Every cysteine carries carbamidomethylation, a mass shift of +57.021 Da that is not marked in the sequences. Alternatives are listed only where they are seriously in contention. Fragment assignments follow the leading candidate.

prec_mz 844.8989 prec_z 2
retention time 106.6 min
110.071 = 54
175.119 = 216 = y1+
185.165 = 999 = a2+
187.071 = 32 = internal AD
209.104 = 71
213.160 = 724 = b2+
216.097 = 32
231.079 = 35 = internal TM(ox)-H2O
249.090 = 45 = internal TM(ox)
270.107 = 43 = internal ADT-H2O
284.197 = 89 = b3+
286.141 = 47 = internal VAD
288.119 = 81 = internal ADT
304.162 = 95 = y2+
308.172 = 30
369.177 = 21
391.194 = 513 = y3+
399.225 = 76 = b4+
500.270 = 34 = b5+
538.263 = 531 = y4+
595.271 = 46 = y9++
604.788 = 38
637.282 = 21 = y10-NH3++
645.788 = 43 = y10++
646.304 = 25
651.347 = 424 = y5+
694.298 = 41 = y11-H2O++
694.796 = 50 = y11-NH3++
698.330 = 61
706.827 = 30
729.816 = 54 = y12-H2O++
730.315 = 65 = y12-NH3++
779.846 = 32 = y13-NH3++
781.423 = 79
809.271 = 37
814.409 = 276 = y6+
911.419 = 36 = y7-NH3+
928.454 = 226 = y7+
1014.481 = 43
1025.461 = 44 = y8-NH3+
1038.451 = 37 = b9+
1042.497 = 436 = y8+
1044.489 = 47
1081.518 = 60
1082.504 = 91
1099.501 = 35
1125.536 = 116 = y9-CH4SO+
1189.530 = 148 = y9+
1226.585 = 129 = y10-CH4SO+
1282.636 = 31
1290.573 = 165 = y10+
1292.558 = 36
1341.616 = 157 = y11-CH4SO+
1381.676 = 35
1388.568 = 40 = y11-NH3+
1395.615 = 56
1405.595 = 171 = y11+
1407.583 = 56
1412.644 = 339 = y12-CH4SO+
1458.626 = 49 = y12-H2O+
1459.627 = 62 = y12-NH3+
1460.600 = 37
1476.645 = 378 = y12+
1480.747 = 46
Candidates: {"IVADTM(ox)NNYLFSER": "confident, 99%"}
Modified residues: oxidation on M6
Theoretical neutral mass: 1687.7876 Da
Precursor mass error: -2.6 ppm
Share of listed intensity explained: 87%

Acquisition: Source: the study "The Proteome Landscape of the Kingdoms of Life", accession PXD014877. Sample details: organism: Gallus gallus; fraction: high-pH fraction 7. Proteins were digested with trypsin. Acquisition: HCD on Q Exactive.